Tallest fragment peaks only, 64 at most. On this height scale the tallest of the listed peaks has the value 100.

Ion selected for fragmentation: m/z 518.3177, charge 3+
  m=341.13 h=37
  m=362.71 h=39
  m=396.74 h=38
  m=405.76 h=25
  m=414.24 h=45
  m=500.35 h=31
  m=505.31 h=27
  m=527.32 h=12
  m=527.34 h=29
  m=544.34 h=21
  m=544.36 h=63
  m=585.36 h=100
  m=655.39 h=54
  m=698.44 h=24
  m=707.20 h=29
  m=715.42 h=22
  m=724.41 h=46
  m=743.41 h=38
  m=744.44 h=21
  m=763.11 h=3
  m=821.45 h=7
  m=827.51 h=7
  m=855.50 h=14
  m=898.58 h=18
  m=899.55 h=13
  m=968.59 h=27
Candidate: RISGLQSLLPVLEK - 90%
Modified residues: none
Formula: C70H125N19O20
Monoisotopic mass: 1551.9348 Da
Taxon: Chlamydomonas reinhardtii
Stretches of unproven order: R1-G4, S7-L8, P10-K14
Assignments: b7-H2O++ 362.71; b4 414.24; y9-NH3++ 505.31; b5 527.34; y5 585.36; b6 655.39; y6 698.44; b7-H2O 724.41; a8 827.51; b8 855.50; b9 968.59

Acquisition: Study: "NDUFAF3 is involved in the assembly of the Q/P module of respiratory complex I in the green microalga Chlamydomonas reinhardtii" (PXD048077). The specimen is from Chlamydomonas reinhardtii. The proteins were cleaved with trypsin. The spectra were recorded on Q Exactive.